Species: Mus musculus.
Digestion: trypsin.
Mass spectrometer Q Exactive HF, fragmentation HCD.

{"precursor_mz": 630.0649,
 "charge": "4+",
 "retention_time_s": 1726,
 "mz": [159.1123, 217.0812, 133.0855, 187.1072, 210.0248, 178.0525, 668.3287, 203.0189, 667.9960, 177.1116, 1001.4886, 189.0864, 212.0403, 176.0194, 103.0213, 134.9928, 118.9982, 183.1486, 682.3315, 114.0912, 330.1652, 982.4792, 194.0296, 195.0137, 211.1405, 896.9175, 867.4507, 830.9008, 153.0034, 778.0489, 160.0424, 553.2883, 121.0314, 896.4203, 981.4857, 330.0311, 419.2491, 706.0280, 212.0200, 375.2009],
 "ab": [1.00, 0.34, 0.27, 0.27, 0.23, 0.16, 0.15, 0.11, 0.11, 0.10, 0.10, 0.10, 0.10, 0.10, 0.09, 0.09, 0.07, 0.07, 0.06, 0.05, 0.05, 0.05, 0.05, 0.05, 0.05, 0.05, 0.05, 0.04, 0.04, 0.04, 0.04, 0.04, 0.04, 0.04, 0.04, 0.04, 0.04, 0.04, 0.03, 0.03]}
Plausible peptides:
#1 SVSELPIMHQDWLNGKEFKCR | fairly high
Calculated monoisotopic mass: 2516.2304 Da
Error: +0.0 ppm
Backbone bonds with an ion: 8 of 20
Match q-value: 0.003
Residues the ladder does not order: S1-V2, S3-L5, P6-I7, H9-L13, G15-K16, F18-R21
Peak labels: a2 at 159.1123, b2 at 187.1072, int SEL at 330.1652, y4 at 553.2883, y16 3+ at 667.9960, y16 3+ iso1 at 668.3287, y5 at 682.3315, y13 2+ at 830.9008, y7 at 867.4507, y14 2+ at 896.4203, y14 2+ iso1 at 896.9175, y8 at 981.4857, y16 2+ at 1001.4886